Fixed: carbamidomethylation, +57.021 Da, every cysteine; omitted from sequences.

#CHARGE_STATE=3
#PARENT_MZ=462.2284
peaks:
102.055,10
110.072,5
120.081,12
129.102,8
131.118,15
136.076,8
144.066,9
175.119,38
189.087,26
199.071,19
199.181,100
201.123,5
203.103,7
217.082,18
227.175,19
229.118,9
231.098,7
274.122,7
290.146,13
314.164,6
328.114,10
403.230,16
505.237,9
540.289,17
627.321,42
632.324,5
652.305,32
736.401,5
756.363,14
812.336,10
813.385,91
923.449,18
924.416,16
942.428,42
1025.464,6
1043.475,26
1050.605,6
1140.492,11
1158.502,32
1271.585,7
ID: LLDTEGESHLDR (confidence 0.99)
Calculated mass: 1383.6630 Da | Intensity explained: 80% | Bond coverage: 11 of 11 | Residues whose order the peaks leave open: none
Labelled peaks: imm E at 102.06 | imm H at 110.07 | y1 at 175.12 | int DT-CO at 189.09 | int DT-H2O at 199.07 | a2 at 199.18 | int LD-CO at 201.12 | int TE-CO at 203.10 | int DT at 217.08 | b2 at 227.18 | int LD at 229.12 | int TE at 231.10 | y2 at 290.15 | y5++ at 314.16 | y3 at 403.23 | y4 at 540.29 | y5 at 627.32 | y6 at 756.36 | y7 at 813.39 | y8-H2O at 924.42 | y8 at 942.43 | y9-H2O at 1025.46 | y9 at 1043.48 | y10-H2O at 1140.49 | y10 at 1158.50 | y11 at 1271.59

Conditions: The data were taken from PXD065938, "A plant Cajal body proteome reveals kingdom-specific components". Species of origin: Nicotiana benthamiana. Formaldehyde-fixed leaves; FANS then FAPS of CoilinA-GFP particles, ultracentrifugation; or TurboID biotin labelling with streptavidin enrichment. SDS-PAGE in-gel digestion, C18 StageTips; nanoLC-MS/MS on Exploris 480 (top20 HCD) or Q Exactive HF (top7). Sample conditions: material: leaf; extract: streptavidin-enriched biotinylated proteins; treatment: biotin labelling; method: Q Exactive HF, top7; pooled peak list. Proteins were subjected to digestion with trypsin. Fragment m/z values are singly charged equivalents where a charge could be assigned, and as recorded otherwise.